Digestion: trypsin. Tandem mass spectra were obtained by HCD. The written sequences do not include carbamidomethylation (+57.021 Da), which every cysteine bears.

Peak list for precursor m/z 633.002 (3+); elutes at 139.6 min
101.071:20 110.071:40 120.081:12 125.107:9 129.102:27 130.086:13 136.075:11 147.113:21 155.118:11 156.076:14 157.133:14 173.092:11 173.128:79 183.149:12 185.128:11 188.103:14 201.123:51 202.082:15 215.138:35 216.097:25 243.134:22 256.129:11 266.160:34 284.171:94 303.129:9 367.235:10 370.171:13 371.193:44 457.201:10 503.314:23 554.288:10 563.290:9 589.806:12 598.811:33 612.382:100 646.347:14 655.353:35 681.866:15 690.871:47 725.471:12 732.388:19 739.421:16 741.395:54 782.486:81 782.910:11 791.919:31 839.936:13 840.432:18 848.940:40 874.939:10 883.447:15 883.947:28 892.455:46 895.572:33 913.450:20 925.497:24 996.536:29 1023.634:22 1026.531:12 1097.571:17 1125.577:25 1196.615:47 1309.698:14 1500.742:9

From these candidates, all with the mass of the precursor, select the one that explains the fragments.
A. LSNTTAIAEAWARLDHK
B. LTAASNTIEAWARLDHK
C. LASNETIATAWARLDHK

A, namely LSNTTAIAEAWARLDHK.

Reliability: confident
Explained peaks: {"110.07": "H immonium", "129.10": "y1-H2O", "130.09": "y1-NH3", "147.11": "y1", "157.13": "internal AI-CO", "173.09": "internal TA", "173.13": "a2", "185.13": "internal AI", "188.10": "internal NT-CO", "201.12": "b2", "202.08": "internal SN", "216.10": "internal NT", "266.16": "y2-H2O", "284.17": "y2", "303.13": "internal SNT", "554.29": "y9-H2O^2", "563.29": "y9^2", "589.81": "y10-H2O^2", "598.81": "y10^2", "646.35": "y11-H2O^2", "655.35": "y11^2", "681.87": "y12-H2O^2", "690.87": "y12^2", "732.39": "y13-H2O^2", "739.42": "y6", "741.40": "y13^2", "782.91": "y14-H2O^2", "791.92": "y14^2", "839.94": "y15-H2O^2", "840.43": "y15-NH3^2", "848.94": "y15^2", "883.45": "b9-H2O", "883.95": "y16-NH3^2", "892.46": "y16^2", "925.50": "y7", "996.54": "y8", "1125.58": "y9", "1196.62": "y10", "1309.70": "y11"}